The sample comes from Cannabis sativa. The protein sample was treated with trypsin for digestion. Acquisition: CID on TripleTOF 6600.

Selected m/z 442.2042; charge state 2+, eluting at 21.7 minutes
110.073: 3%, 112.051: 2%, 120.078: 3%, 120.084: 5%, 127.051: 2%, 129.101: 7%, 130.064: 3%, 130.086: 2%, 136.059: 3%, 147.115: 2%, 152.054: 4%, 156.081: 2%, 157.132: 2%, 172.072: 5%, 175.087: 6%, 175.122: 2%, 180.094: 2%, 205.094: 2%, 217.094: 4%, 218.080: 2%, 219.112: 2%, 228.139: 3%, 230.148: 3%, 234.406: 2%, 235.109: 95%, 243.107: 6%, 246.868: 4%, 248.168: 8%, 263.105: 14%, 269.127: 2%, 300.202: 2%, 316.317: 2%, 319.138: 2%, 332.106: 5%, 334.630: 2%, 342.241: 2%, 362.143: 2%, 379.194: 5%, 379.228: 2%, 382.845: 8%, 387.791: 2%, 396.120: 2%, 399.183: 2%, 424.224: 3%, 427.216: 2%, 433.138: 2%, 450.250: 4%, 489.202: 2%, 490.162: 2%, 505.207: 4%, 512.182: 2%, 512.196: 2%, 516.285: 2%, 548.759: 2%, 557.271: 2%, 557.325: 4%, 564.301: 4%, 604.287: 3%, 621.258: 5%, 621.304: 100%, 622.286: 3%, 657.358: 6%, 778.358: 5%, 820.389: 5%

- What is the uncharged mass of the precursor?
  That works out to 882.394 Da: (m/z − 1.00728) × 2.

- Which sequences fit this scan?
  - DFGNAMTK (confidence 0.99)

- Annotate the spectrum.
  147.115 → y1
248.168 → y2
379.194 → y3
450.250 → y4
564.301 → y5
621.304 → y6
263.105 → b2
505.207 → b5
129.101 → y1-H2O
130.086 → y1-NH3
230.148 → y2-H2O
604.287 → y6-NH3
235.109 → a2
172.072 → int(GN)
243.107 → int(GNA)
120.084 → imm. F

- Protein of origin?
  peroxidase (A0A803Q409), residues 631 to 638; the same sequence is also encoded elsewhere (other genes: 2).

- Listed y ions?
  y1, y2, y3, y4, y5 and y6.

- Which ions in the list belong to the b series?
  b2 and b5.